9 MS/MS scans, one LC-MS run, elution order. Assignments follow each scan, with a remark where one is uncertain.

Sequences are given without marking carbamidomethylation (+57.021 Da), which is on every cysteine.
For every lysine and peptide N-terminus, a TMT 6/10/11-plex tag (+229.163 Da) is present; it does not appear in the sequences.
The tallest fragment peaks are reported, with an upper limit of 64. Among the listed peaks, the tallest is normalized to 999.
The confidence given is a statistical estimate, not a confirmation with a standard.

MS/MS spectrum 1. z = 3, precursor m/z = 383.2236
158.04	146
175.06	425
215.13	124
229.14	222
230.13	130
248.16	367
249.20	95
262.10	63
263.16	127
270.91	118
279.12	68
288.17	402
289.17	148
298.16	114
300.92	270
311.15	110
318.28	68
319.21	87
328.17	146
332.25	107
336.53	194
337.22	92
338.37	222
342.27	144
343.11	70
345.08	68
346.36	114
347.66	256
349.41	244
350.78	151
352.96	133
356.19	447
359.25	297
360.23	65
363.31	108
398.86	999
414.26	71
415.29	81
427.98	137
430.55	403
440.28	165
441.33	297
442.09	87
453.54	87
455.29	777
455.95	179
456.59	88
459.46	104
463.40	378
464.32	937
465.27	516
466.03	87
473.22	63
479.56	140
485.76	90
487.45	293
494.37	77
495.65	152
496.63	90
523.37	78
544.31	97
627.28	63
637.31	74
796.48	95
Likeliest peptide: ARM[+15.9949]NAAIR (probable)
Molecular formula: C44[13C]4H87N16[15N]O13S | Cleavages seen: 5 of 7 | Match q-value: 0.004 | Residues whose order the peaks leave open: A1-R2, N4-A5
What each peak is: 175.06 = y1, 288.17 = y2, 359.25 = y3, 544.31 = y5, 346.36 = y6++, 229.14 = b2++, 430.55 = b6++, 487.45 = b7++, 158.04 = y1-NH3, 440.28 = b2-NH3, 350.78 = b4-H2O++, 360.23 = y3 isotope

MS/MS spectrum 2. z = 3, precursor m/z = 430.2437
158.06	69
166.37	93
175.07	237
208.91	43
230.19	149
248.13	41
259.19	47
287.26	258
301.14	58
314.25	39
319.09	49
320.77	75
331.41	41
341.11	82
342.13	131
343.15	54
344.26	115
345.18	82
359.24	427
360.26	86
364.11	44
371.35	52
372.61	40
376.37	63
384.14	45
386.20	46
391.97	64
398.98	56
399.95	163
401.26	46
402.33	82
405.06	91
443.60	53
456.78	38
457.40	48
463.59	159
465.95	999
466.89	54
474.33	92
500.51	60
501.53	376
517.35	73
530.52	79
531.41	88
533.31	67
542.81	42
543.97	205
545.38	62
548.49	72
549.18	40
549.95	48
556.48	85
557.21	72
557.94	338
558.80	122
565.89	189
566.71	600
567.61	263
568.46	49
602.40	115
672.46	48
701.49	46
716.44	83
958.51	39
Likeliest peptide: EATRGADALR (probable)
Molecular formula: C50[13C]4H94N17[15N]O18 | Cleavages seen: 7 of 9 | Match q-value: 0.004 | Residues whose order the peaks leave open: E1-A2, D7-A8
What each peak is: 175.07 = y1, 474.33 = y4, 545.38 = y5, 602.40 = y6, 287.26 = y8+++, 531.41 = b3, 344.26 = b4++, 501.53 = b8++, 557.94 = b9++, 402.33 = a2, 359.24 = y3 or b1, 465.95 = y9++ or b7++

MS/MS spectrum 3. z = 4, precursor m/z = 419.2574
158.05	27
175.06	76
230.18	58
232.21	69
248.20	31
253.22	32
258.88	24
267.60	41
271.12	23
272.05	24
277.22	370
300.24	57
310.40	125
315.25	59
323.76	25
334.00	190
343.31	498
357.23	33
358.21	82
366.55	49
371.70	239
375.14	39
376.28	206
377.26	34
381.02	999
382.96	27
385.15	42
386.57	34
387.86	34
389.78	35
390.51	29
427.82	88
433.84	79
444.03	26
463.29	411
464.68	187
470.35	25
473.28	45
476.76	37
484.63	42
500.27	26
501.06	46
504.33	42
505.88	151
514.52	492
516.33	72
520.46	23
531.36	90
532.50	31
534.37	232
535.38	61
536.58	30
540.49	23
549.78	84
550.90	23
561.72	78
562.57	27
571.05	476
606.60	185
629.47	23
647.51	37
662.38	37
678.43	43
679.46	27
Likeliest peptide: GRRDDVVLASK (probable)
Molecular formula: C66[13C]8H130N20[15N]2O21 | Cleavages seen: 6 of 10 | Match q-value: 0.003 | Residues whose order the peaks leave open: G1-D5
What each peak is: 376.28 = y1, 463.29 = y2, 534.37 = y3, 647.51 = y4, 277.22 = b5+++, 464.68 = b6++, 310.40 = b6+++, 514.52 = b7++, 343.31 = b7+++, 571.05 = b8++, 381.02 = b8+++, 606.60 = b9++, 358.21 = y1-H2O or b4++, 377.26 = y1 isotope, 535.38 = y3 isotope

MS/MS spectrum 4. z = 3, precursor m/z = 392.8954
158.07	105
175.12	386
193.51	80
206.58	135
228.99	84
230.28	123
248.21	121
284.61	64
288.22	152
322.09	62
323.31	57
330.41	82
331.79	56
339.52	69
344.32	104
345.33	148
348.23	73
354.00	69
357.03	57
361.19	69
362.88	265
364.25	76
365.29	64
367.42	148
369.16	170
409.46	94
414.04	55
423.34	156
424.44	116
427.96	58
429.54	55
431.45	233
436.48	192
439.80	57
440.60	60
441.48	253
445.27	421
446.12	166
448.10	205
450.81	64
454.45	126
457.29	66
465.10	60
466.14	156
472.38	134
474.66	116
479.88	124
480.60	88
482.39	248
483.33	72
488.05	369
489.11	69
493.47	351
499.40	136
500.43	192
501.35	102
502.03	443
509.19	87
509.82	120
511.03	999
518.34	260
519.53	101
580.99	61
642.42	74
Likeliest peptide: RLCETLR (uncertain)
What each peak is: 175.12 = y1, 288.22 = y2, 518.34 = y4, 499.40 = b2, 330.41 = b3++, 445.27 = b5++, 502.03 = b6++, 158.07 = y1-NH3, 482.39 = b2-NH3, 642.42 = b3-NH3, 483.33 = b2-NH3 isotope, 519.53 = y4 isotope

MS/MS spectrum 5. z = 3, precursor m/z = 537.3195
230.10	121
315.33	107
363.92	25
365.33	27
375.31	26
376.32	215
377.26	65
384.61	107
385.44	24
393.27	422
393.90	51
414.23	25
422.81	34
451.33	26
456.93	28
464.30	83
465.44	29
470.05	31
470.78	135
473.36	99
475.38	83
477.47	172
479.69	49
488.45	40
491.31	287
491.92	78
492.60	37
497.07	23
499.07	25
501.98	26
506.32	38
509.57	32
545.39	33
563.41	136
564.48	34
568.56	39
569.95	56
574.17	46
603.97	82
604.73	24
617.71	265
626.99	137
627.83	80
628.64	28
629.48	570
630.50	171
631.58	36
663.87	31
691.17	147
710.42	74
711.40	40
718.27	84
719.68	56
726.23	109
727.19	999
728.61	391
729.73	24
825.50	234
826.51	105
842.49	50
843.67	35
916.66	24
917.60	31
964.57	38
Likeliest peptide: FSVFDRPGVK (probable)
Molecular formula: C70[13C]8H122N16[15N]2O18 | Cleavages seen: 7 of 9 | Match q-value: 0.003 | Residues whose order the peaks leave open: F1-S2, P7-G8
What each peak is: 376.32 = y1, 475.38 = y2, 629.48 = y4, 315.33 = y4++, 393.27 = y5++, 464.30 = b2, 563.41 = b3, 710.42 = b4, 825.50 = b5, 491.31 = b6++, 545.39 = b3-H2O, 964.57 = b6-NH3, 617.71 = y9++ or b9++, 465.44 = b2 isotope, 564.48 = b3 isotope, 630.50 = y4 isotope, 711.40 = b4 isotope, 826.51 = b5 isotope

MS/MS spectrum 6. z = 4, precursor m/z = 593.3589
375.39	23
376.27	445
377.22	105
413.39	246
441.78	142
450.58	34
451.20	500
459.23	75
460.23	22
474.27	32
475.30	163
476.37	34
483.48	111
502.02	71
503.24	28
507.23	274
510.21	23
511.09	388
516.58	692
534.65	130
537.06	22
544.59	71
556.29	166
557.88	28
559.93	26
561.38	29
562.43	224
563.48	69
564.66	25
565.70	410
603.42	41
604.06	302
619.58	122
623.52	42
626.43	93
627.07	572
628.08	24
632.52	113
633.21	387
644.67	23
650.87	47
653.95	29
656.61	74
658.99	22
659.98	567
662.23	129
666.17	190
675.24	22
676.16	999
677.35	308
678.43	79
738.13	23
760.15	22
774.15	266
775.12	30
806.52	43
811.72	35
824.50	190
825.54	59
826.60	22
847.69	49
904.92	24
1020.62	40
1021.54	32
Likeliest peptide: KGGQTHLGLPVFDSVK (probable)
Molecular formula: C100[13C]12H183N24[15N]3O28 | Cleavages seen: 9 of 15 | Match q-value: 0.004 | Residues whose order the peaks leave open: K1-H6, L7-G8
What each peak is: 376.27 = y1, 475.30 = y2, 562.43 = y3, 677.35 = y4, 824.50 = y5, 1020.62 = y7, 511.09 = y7++, 534.65 = b6++, 619.58 = b8++, 676.16 = b9++, 451.20 = b9+++, 483.48 = b10+++, 774.15 = b11++, 516.58 = b11+++, 847.69 = b12++, 565.70 = b12+++, 604.06 = b13+++, 626.43 = b2-H2O, 377.22 = y1 isotope, 476.37 = y2 isotope, 563.48 = y3 isotope, 678.43 = y4 isotope, 825.54 = y5 isotope, 1021.54 = y7 isotope

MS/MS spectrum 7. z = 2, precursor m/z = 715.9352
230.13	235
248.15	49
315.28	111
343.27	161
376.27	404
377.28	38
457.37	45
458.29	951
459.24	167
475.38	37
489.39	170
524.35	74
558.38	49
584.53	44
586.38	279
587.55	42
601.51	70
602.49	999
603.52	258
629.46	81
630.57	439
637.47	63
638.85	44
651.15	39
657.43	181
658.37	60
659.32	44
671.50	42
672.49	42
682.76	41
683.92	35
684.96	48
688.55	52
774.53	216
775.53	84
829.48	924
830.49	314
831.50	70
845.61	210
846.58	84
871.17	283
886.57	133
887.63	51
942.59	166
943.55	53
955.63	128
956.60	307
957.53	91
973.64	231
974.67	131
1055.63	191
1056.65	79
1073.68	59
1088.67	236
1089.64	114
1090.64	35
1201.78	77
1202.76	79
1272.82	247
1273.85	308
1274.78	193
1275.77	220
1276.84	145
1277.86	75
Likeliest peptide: IDQAGDLLK (secure)
Molecular formula: C58[13C]8H113N13[15N]2O19 | Cleavages seen: 7 of 8 | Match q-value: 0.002 | Residues whose order the peaks leave open: G5-D6
What each peak is: 376.27 = y1, 489.39 = y2, 602.49 = y3, 774.53 = y5, 845.61 = y6, 973.64 = y7, 1088.67 = y8, 343.27 = b1, 458.29 = b2, 586.38 = b3, 657.43 = b4, 829.48 = b6, 942.59 = b7, 1055.63 = b8, 584.53 = y3-H2O, 955.63 = y7-H2O, 956.60 = y7-NH3, 315.28 = a1, 558.38 = a3, 629.46 = a4, 377.28 = y1 isotope, 459.24 = b2 isotope, 587.55 = b3 isotope, 603.52 = y3 isotope, 658.37 = b4 isotope, 775.53 = y5 isotope, 830.49 = b6 isotope, 846.58 = y6 isotope, 943.55 = b7 isotope, 957.53 = y7-NH3 isotope, 974.67 = y7 isotope, 1056.65 = b8 isotope, 1089.64 = y8 isotope

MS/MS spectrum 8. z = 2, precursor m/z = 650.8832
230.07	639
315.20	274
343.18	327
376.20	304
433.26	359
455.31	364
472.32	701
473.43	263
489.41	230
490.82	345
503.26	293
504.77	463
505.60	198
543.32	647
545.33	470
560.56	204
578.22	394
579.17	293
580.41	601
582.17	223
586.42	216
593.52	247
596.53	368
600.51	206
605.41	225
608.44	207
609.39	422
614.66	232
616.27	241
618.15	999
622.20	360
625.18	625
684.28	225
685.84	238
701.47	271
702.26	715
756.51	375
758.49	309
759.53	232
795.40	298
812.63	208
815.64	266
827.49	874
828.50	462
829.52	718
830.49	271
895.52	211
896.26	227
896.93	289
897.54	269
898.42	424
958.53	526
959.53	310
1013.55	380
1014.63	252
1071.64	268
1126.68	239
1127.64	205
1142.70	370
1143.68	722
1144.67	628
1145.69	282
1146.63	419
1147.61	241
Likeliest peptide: LEAVNAWLR (probable)
Molecular formula: C57[13C]4H98N15[15N]O15 | Cleavages seen: 7 of 8 | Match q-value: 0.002 | Residues whose order the peaks leave open: V4-N5
What each peak is: 545.33 = y4, 758.49 = y6, 829.52 = y7, 958.53 = y8, 343.18 = b1, 472.32 = b2, 543.32 = b3, 756.51 = b5, 827.49 = b6, 1013.55 = b7, 1126.68 = b8, 315.20 = a1, 473.43 = b2 isotope, 828.50 = b6 isotope, 830.49 = y7 isotope, 959.53 = y8 isotope, 1014.63 = b7 isotope, 1127.64 = b8 isotope

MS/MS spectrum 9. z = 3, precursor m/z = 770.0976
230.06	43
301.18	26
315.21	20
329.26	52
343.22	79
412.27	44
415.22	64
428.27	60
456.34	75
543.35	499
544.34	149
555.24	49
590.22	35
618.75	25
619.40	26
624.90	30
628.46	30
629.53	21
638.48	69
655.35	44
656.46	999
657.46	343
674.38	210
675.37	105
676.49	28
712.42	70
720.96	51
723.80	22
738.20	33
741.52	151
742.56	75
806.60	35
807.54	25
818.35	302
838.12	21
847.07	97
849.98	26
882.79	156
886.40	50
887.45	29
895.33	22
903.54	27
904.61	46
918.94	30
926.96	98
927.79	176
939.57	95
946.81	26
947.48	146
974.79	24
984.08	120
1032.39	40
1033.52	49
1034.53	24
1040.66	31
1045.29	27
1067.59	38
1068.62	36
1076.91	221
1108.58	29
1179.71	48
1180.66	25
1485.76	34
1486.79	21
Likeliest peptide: LLPGGRPILEFPDGNAWAR (secure)
Molecular formula: C104[13C]4H167N28[15N]O27 | Cleavages seen: 8 of 18 | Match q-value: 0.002 | Residues whose order the peaks leave open: P3-G4, G5-R6, P7-E10, P12-D13, G14-A18
What each peak is: 674.38 = y6, 886.40 = y8, 1033.52 = y9, 1485.76 = y13, 849.98 = y15++, 926.96 = y17++, 343.22 = b1, 456.34 = b2, 412.27 = b6++, 818.35 = b13++, 1067.59 = b18++, 415.22 = y3-NH3, 806.60 = b6-NH3, 315.21 = a1, 428.27 = a2, 656.46 = y18+++ or y6-H2O, 675.37 = y6 isotope, 887.45 = y8 isotope, 1034.53 = y9 isotope, 1486.79 = y13 isotope

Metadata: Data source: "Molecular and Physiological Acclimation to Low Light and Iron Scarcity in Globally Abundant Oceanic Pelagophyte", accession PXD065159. This sample is of Pelagomonas calceolata origin. Cell pellets lysed, proteins reduced, alkylated, trypsin digested, C18 desalted, TMT10plex labelled with pooled reference channels, five sets fractionated by high-pH C18 and analysed on an LTQ Orbitrap Velos. Experimental condition: strain: CCMP1756; material: cells; medium: Aquil synthetic seawater; mixed conditions: iron replete, deplete and resupply at high and low light, day and night, plus pooled reference; fraction: 9. Protease used: trypsin. Spectra from LTQ Orbitrap Velos, fragmentation method CID. MS2 resolution: low (0.5 m/z tolerance).